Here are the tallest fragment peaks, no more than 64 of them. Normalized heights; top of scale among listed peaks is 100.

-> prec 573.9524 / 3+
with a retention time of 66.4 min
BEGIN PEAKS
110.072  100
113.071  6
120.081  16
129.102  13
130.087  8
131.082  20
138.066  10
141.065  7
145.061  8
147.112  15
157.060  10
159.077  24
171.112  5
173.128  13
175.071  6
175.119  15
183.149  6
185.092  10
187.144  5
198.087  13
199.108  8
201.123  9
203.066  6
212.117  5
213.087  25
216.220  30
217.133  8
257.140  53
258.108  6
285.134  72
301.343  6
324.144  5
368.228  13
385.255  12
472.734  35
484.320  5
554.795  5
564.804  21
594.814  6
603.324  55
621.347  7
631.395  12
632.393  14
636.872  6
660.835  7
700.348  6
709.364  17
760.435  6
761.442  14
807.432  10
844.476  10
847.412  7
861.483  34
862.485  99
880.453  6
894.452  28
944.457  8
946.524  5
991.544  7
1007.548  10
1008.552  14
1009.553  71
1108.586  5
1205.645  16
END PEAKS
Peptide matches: {"ASGSPDPTISWFRNGK": 0.99}
Modifications: none; Chemical formula: C76H114N22O24; Theoretical neutral mass: 1718.8376 Da; Precursor error: -1.3 ppm; Share of listed intensity explained: 26%; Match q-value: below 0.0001
Fragment assignments:
120.081,immonium F
129.102,y1-H2O
130.087,y1-NH3
131.082,a2
141.065,b2-H2O
147.112,y1
159.077,b2
198.087,b3-H2O
554.795,y9^2
594.814,y10-NH3^2
603.324,y10^2
621.347,y5
660.835,y11^2
700.348,y12-H2O^2
709.364,y12^2
807.432,y6
894.452,y7
1007.548,y8
1108.586,y9
1205.645,y10
Probable co-eluting peptide: HFTEFVPLR [z=2] - y1 175.119, b2 285.134, y3 385.255, y5 631.395, y6 760.435, y7 861.483, y8 1008.552

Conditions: The sample material stems from Mus musculus. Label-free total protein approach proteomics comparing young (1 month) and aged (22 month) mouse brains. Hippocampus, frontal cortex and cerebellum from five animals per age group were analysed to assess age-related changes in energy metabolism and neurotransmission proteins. Experimental condition: strain: C57BL/10J; extract: SDS lysate, MED FASP LysC and trypsin digest. Digestion enzyme: trypsin. Tandem mass spectra were obtained on Q Exactive HF by means of HCD fragmentation.